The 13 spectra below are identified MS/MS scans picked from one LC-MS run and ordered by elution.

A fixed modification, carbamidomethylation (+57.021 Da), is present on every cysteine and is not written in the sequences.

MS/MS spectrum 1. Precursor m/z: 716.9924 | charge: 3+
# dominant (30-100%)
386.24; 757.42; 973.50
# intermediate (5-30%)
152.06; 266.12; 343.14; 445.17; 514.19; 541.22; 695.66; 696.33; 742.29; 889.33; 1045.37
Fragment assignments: 386.24 is y_4, 757.42 is y_7, 973.50 is y_9, 266.12 is b_2, 541.22 is b_4, 343.14 is b_6 2+, 742.29 is b_7, 889.33 is b_8, 445.17 is b_8 2+, 695.66 is p-CH4SO 3+
Candidates, best first:
#1 HQQM(ox)SGGM(ox)SSLSEENKPAAK | probable, 90%
Calculated mass: 2147.9576 Da
Residues the ladder does not order: H1-Q2, Q3-M4, S5-G6, S9-L11, S12-E13, E14-K16, P17-K20

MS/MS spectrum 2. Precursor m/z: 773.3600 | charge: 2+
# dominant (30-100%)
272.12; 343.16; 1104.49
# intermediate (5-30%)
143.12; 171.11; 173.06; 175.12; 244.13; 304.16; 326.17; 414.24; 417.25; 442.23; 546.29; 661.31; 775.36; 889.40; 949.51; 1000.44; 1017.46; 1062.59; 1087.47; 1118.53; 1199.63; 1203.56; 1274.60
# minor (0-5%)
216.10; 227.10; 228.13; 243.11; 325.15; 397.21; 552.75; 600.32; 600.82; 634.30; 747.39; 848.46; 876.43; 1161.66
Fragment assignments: 175.12 is y_1, 304.16 is y_2, 417.25 is y_3, 546.29 is y_4, 661.31 is y_5, 775.36 is y_6, 889.40 is y_7, 1017.46 is y_8, 1104.49 is y_9, 552.75 is y_9 2+, 1203.56 is y_10, 1274.60 is y_11, 173.06 is b_2, 272.12 is b_3, 343.16 is b_4, 442.23 is b_5, 1000.44 is b_10, 1087.47 is y_9-NH3, 325.15 is b_4-H2O, 244.13 is a_3, 414.24 is a_5, 143.12 is internal VA-CO, 171.11 is internal VA, 216.10 is internal SQ, 228.13 is internal GVA, 243.11 is internal QN
Candidates, best first:
#1 DGVAVSQNNDELER | confident, 99%
Calculated mass: 1544.7067 Da
Residues the ladder does not order: D1-G2

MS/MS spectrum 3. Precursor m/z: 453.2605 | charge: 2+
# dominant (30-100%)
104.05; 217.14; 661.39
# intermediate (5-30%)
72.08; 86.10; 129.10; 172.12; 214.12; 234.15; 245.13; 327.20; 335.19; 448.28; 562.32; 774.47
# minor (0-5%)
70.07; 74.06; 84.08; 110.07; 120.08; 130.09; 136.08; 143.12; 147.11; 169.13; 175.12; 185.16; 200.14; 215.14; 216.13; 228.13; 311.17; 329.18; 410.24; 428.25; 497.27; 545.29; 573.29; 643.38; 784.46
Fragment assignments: 147.11 is y_1, 234.15 is y_2, 335.19 is y_3, 448.28 is y_4, 562.32 is y_5, 661.39 is y_6, 774.47 is y_7, 245.13 is b_2, 129.10 is y_1-H2O, 130.09 is y_1-NH3, 216.13 is y_2-H2O, 545.29 is y_5-NH3, 643.38 is y_6-H2O, 217.14 is a_2, 200.14 is internal NI-CO, 214.12 is internal VN, 215.14 is internal IT, 228.13 is internal NI, 311.17 is internal NIT-H2O, 327.20 is internal IVN, 329.18 is internal NIT, 428.25 is internal VNIT, 72.08 is V immonium, 74.06 is T immonium, 84.08 is K-NH3 immonium, 86.10 is L/I immonium, 104.05 is M immonium
Candidates, best first:
#1 MIVNITSK | confident, 99%
Calculated mass: 904.5052 Da
Residues the ladder does not order: none

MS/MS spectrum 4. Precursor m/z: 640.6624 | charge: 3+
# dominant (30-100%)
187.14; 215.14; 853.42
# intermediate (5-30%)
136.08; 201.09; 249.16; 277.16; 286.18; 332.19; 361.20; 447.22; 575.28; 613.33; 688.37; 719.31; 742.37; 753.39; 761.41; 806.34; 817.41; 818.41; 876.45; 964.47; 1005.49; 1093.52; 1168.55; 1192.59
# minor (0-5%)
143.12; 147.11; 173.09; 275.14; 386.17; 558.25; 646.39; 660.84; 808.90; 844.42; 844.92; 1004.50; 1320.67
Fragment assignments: 147.11 is y_1, 332.19 is y_3, 447.22 is y_4, 575.28 is y_5, 688.37 is y_6, 817.41 is y_7, 964.47 is y_8, 1093.52 is y_9, 1192.59 is y_10, 1320.67 is y_11, 660.84 is y_11 2+, 753.39 is y_13 2+, 853.42 is y_15 2+, 215.14 is b_2, 286.18 is b_3, 558.25 is y_5-NH3, 808.90 is y_14-H2O 2+, 844.42 is y_15-H2O 2+, 844.92 is y_15-NH3 2+, 187.14 is a_2, 173.09 is internal AE-CO, 201.09 is internal AE, 386.17 is internal AEGQ
Candidates, best first:
#1 TLAEGQKVEFEIQDGQK | confident, 99%
Calculated mass: 1918.9636 Da
Residues the ladder does not order: T1-L2, G5-Q6, G15-Q16

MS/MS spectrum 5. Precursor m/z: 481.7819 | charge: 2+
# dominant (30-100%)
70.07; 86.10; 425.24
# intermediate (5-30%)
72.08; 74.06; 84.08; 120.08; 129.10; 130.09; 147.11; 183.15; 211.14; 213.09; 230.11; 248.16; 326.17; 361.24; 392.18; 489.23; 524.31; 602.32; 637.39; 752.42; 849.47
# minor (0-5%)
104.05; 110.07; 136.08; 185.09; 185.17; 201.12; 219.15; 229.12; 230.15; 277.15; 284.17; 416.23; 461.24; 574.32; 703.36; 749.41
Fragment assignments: 147.11 is y_1, 248.16 is y_2, 361.24 is y_3, 524.31 is y_4, 637.39 is y_5, 752.42 is y_6, 849.47 is y_7, 425.24 is y_7 2+, 211.14 is b_2, 326.17 is b_3, 602.32 is b_5, 129.10 is y_1-H2O, 130.09 is y_1-NH3, 230.15 is y_2-H2O, 416.23 is y_7-H2O 2+, 183.15 is a_2, 574.32 is a_5, 185.09 is internal PD-CO, 201.12 is internal DI-CO, 213.09 is internal PD, 229.12 is internal DI, 277.15 is internal IY, 392.18 is internal DIY, 489.23 is internal PDIY, 703.36 is internal PDIYIT, 70.07 is P immonium, 74.06 is T immonium, 84.08 is K-NH3 immonium, 86.10 is L/I immonium, 136.08 is Y immonium
Candidates, best first:
#1 LPDIYITK | confident, 99%
Calculated mass: 961.5484 Da
Residues the ladder does not order: none

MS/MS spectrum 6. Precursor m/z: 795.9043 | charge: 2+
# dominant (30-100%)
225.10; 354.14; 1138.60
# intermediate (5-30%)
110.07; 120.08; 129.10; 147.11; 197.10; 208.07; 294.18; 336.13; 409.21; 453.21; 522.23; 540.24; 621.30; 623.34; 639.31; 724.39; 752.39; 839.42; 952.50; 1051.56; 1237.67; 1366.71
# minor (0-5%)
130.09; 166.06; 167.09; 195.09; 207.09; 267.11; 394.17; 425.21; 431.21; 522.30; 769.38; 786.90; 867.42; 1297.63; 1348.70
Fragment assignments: 147.11 is y_1, 294.18 is y_2, 409.21 is y_3, 522.30 is y_4, 623.34 is y_5, 724.39 is y_6, 839.42 is y_7, 952.50 is y_8, 1051.56 is y_9, 1138.60 is y_10, 1237.67 is y_11, 1366.71 is y_12, 225.10 is b_2, 354.14 is b_3, 453.21 is b_4, 540.24 is b_5, 639.31 is b_6, 752.39 is b_7, 867.42 is b_8, 1297.63 is b_12, 129.10 is y_1-H2O, 130.09 is y_1-NH3, 1348.70 is y_12-H2O, 207.09 is b_2-H2O, 336.13 is b_3-H2O, 522.23 is b_5-H2O, 621.30 is b_6-H2O, 197.10 is a_2, 425.21 is a_4, 786.90 is p-H2O 2+, 267.11 is internal HE, 431.21 is internal IDTT, 110.07 is H immonium, 120.08 is F immonium
Candidates, best first:
#1 SHEVSVIDTTIDFK | confident, 99%
Calculated mass: 1589.7937 Da
Residues the ladder does not order: S1-H2

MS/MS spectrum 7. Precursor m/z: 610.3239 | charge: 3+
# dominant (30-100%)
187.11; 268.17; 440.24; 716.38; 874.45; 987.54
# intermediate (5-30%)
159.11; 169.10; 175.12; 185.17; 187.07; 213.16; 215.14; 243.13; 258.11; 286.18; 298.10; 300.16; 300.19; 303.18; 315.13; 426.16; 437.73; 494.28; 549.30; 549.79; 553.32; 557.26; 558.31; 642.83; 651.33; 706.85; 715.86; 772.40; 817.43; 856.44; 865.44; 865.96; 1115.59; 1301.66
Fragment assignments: 175.12 is y_1, 303.18 is y_3, 440.24 is y_4, 553.32 is y_5, 817.43 is y_7, 874.45 is y_8, 437.73 is y_8 2+, 987.54 is y_9, 1115.59 is y_10, 1301.66 is y_12, 651.33 is y_12 2+, 715.86 is y_13 2+, 772.40 is y_14 2+, 865.44 is y_16 2+, 187.11 is b_2, 286.18 is b_3, 856.44 is y_8-H2O, 549.30 is y_10-H2O 2+, 549.79 is y_10-NH3 2+, 642.83 is y_12-NH3 2+, 706.85 is y_13-H2O 2+, 169.10 is b_2-H2O, 268.17 is b_3-H2O, 159.11 is a_2, 185.17 is internal VL-CO, 187.07 is internal EG, 213.16 is internal VL, 215.14 is internal LE-CO, 243.13 is internal LE, 258.11 is internal EQ, 300.16 is internal LEG, 300.19 is internal SVL, 315.13 is internal GEQ, 865.96 is y_16 2+ isotope
Candidates, best first:
#1 VSVLEGEQLGTYLHGAR | confident, 99%
Calculated mass: 1827.9479 Da
Residues the ladder does not order: G6-E7, T11-Y12, G15-A16

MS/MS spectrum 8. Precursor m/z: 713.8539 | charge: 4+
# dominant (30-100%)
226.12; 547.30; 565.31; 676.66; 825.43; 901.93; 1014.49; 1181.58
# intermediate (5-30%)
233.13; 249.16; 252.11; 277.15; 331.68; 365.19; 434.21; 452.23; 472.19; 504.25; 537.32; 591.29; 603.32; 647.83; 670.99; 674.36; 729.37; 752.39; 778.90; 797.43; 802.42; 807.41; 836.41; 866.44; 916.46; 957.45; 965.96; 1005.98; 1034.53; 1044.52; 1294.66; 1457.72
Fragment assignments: 504.25 is y_4, 603.32 is y_5, 674.36 is y_6, 802.42 is y_7, 916.46 is y_8, 1044.52 is y_9, 1294.66 is y_11, 647.83 is y_11 2+, 1457.72 is y_12, 729.37 is y_12 2+, 778.90 is y_13 2+, 901.93 is y_15 2+, 965.96 is y_16 2+, 1014.49 is y_17 2+, 676.66 is y_17 3+, 252.11 is b_2, 365.19 is b_3, 452.23 is b_4, 565.31 is b_5, 331.68 is b_6 2+, 825.43 is b_7, 1181.58 is b_10, 591.29 is b_10 2+, 836.41 is b_14 2+, 957.45 is y_16-NH3 2+, 1005.98 is y_17-NH3 2+, 434.21 is b_4-H2O, 547.30 is b_5-H2O, 807.41 is b_7-H2O, 537.32 is a_5, 797.43 is a_7, 226.12 is internal PQ, 249.16 is internal YL-CO, 277.15 is internal YL, 472.19 is internal PQMD
Candidates, best first:
#1 HNISIPYPQMDVYLHQNQAVSQNR | confident, 99%
Calculated mass: 2851.3824 Da
Residues the ladder does not order: H1-N2, S21-R24

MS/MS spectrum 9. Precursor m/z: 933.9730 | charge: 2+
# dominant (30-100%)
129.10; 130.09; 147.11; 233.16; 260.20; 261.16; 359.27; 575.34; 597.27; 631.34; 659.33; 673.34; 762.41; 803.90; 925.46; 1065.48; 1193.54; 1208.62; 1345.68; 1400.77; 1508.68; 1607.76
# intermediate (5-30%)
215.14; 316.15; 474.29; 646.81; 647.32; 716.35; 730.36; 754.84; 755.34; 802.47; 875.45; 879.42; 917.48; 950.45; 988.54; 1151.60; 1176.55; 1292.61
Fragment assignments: 147.11 is y_1, 260.20 is y_2, 359.27 is y_3, 474.29 is y_4, 575.34 is y_5, 802.47 is y_7, 988.54 is y_9, 1151.60 is y_10, 1208.62 is y_11, 1345.68 is y_12, 673.34 is y_12 2+, 730.36 is y_13 2+, 803.90 is y_14 2+, 261.16 is b_2, 659.33 is b_5, 716.35 is b_6, 879.42 is b_7, 950.45 is b_8, 1065.48 is b_9, 1193.54 is b_10, 597.27 is b_10 2+, 1292.61 is b_11, 646.81 is b_11 2+, 1508.68 is b_13, 754.84 is b_13 2+, 1607.76 is b_14, 129.10 is y_1-H2O, 130.09 is y_1-NH3, 233.16 is a_2, 631.34 is a_5, 925.46 is p-NH3 2+, 316.15 is internal VTD, 647.32 is b_11 2+ isotope, 755.34 is b_13 2+ isotope
Candidates, best first:
#1 FLFNHGYADQVTDVLK | confident, 99%
Calculated mass: 1865.9312 Da
Residues the ladder does not order: F1-L2

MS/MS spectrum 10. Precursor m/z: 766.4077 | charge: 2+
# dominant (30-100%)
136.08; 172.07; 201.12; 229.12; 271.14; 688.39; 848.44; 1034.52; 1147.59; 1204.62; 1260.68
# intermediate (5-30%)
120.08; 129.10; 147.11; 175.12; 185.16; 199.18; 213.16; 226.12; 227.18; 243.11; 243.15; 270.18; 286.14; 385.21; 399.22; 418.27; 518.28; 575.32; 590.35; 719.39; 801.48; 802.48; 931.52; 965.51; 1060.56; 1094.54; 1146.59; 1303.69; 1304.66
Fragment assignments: 147.11 is y_1, 418.27 is y_4, 590.35 is y_6, 719.39 is y_7, 848.44 is y_8, 1034.52 is y_9, 1147.59 is y_10, 1204.62 is y_11, 1303.69 is y_12, 229.12 is b_2, 385.21 is b_4, 129.10 is y_1-H2O, 201.12 is a_2, 270.18 is internal VGI, 286.14 is internal EVG, 399.22 is internal EVGI
Candidates, best first:
#1 VEVGIWEETASLAK | confident, 99%
Calculated mass: 1530.7930 Da
Residues the ladder does not order: V1-E2, T9-A10, S11-A13

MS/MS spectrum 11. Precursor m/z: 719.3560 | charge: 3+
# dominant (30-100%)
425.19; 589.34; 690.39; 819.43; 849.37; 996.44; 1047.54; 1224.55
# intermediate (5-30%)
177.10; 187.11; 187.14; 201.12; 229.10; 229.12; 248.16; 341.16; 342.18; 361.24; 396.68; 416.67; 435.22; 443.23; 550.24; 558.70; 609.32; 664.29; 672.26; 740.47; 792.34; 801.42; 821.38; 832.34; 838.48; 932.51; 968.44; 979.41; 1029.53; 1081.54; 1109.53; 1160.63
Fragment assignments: 248.16 is y_2, 361.24 is y_3, 589.34 is y_5, 690.39 is y_6, 819.43 is y_7, 932.51 is y_8, 1047.54 is y_9, 1160.63 is y_10, 435.22 is b_3, 550.24 is b_4, 664.29 is b_5, 792.34 is b_6, 396.68 is b_6 2+, 849.37 is b_7, 425.19 is b_7 2+, 996.44 is b_8, 1109.53 is b_9, 1224.55 is b_10, 801.42 is y_7-H2O, 1029.53 is y_9-H2O, 832.34 is b_7-NH3, 416.67 is b_7-NH3 2+, 979.41 is b_8-NH3, 821.38 is a_7, 968.44 is a_8, 1081.54 is a_9, 201.12 is internal LD-CO, 229.10 is internal PM, 229.12 is internal LD, 342.18 is internal PML, 443.23 is internal TPML
Candidates, best first:
#1 RFMDNQGFLDIETPMLTK | confident, 99%
Calculated mass: 2155.0442 Da
Residues the ladder does not order: R1-M3, P14-M15, T17-K18

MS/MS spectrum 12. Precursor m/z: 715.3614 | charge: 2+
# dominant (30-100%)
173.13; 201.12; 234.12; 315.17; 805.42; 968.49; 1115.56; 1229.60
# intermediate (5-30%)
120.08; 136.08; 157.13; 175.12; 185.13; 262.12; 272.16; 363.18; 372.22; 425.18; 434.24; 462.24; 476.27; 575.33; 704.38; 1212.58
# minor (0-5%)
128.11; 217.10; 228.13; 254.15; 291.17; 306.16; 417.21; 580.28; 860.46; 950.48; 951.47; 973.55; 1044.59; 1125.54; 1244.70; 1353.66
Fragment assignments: 175.12 is y_1, 306.16 is y_2, 363.18 is y_3, 476.27 is y_4, 575.33 is y_5, 704.38 is y_6, 805.42 is y_7, 968.49 is y_8, 1115.56 is y_9, 1229.60 is y_10, 201.12 is b_2, 315.17 is b_3, 462.24 is b_4, 950.48 is y_8-H2O, 951.47 is y_8-NH3, 1212.58 is y_10-NH3, 173.13 is a_2, 434.24 is a_4, 228.13 is internal IN, 234.12 is internal NF-CO, 262.12 is internal NF, 425.18 is internal NFY, 120.08 is F immonium, 136.08 is Y immonium
Candidates, best first:
#1 SINFYTEVLGMR | confident, 99%
Calculated mass: 1428.7071 Da
Residues the ladder does not order: S1-I2

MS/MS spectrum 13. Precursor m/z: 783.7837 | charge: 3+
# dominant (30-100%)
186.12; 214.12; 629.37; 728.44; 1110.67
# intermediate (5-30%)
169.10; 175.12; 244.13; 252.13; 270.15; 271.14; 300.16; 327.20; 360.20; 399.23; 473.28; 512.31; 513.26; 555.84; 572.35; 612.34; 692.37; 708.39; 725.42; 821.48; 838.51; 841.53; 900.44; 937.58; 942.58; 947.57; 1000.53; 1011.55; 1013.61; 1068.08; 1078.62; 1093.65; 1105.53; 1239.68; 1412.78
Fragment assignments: 175.12 is y_1, 360.20 is y_3, 473.28 is y_4, 572.35 is y_5, 629.37 is y_6, 728.44 is y_7, 841.53 is y_8, 942.58 is y_9, 1013.61 is y_10, 1110.67 is y_11, 555.84 is y_11 2+, 1412.78 is y_14, 214.12 is b_2, 327.20 is b_3, 513.26 is b_5, 612.34 is b_6, 725.42 is b_7, 838.51 is b_8, 937.58 is b_9, 1239.68 is b_12, 1093.65 is y_11-NH3, 708.39 is b_7-NH3, 821.48 is b_8-NH3, 186.12 is a_2, 169.10 is internal PA, 252.13 is internal PAT-H2O, 270.15 is internal PAT, 271.14 is internal VGN, 300.16 is internal IGE, 399.23 is internal VIGE
Candidates, best first:
#1 NVIGEVILVGNMPATIVGVIANR | confident, 99%
Calculated mass: 2348.3250 Da
Residues the ladder does not order: N1-V2, G4-E5, G10-M12, A21-N22

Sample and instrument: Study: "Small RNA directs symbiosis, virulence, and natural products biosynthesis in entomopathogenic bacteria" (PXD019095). The sample was obtained from Photorhabdus laumondii. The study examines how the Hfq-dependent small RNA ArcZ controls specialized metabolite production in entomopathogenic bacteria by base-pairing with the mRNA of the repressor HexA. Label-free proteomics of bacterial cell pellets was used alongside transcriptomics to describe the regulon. Cell pellets lysed in deoxycholate buffer, reduced with TCEP, alkylated with chloroacetamide, trypsin digested, desalted on C18 spin columns; nanoLC C18 30 min gradient on Q Exactive Plus, label-free quantification. Enzyme: trypsin.